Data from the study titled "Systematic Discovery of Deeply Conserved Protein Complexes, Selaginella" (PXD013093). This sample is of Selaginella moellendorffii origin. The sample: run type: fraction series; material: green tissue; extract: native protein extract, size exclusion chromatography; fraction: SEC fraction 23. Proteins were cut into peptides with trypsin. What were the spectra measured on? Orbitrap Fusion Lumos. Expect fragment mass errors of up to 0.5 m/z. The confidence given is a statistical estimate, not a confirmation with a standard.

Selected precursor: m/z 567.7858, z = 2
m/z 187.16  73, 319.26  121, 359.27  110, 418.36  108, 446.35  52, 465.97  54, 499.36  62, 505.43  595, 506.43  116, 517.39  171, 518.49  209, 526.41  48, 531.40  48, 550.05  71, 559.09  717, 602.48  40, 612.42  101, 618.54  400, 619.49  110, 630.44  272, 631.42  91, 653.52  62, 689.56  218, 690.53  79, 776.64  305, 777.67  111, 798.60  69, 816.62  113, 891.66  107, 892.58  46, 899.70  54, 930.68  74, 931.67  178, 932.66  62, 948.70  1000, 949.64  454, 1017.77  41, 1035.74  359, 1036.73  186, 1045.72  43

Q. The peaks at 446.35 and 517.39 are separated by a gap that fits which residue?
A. For a gap of 71.04, the match is alanine (A), with residue mass 71.04.

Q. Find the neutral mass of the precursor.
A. 1133.557 Da, calculated as (m/z − 1.00728) × 2.

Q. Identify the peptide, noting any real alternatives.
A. VSGDSAISVDGK (99%)

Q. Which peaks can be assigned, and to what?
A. y3 = 319.26, b4 = 359.27, y4 = 418.36, b5 = 446.35, y10-H2O²⁺ = 465.97, b6-H2O = 499.36, y5 = 505.43, y5 13C = 506.43, b6 = 517.39, y11²⁺ = 518.49, precursor-H2O²⁺ = 559.09, a7 = 602.48, b7-H2O = 612.42, y6 = 618.54, y6 13C = 619.49, b7 = 630.44, b7 13C = 631.42, y7 = 689.56, y7 13C = 690.53, y8 = 776.64, y8 13C = 777.67, b9-H2O = 798.60, b9 = 816.62, y9 = 891.66, y9 13C = 892.58, y10-H2O = 930.68, b10 = 931.67, b10 13C = 932.66, y10 = 948.70, y10 13C = 949.64, y11-H2O = 1017.77, y11 = 1035.74, y11 13C = 1036.73

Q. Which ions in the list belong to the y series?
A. y3, y4, y5, y6, y7, y8, y9, y10 and y11.